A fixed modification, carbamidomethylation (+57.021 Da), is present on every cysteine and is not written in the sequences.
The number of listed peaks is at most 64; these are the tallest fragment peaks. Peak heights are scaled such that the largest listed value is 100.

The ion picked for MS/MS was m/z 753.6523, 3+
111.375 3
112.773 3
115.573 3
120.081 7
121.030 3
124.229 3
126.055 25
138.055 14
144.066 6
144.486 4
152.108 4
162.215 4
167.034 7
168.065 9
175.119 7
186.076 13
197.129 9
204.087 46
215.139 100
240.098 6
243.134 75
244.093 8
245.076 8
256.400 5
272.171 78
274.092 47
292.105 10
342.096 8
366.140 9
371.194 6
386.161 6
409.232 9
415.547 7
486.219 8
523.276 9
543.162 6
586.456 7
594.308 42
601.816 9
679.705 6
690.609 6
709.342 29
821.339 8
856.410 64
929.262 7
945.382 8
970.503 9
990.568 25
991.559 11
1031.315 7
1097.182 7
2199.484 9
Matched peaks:
175.119,y1 +R
272.171,y2 +P
409.232,y3 +H
523.276,y4 +N
594.308,y5 +A
709.342,y6 +D
856.410,y7 +F
243.134,b2 +LE
371.194,b3 +Q
486.219,b4 +D
821.339,y14-NH3 2+
215.139,a2
244.093,internal-QD
245.076,internal-DE
120.081,F immonium
Likeliest peptide: LEQDDEDDDNTLFDANHPR (confidence 99%)
Modifications: none
Matched intensity: 55%
Backbone bonds with an ion: 10 of 18
Organism: Homo sapiens

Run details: Sample source (organism): Homo sapiens. MS/MS fragmentation: HCD.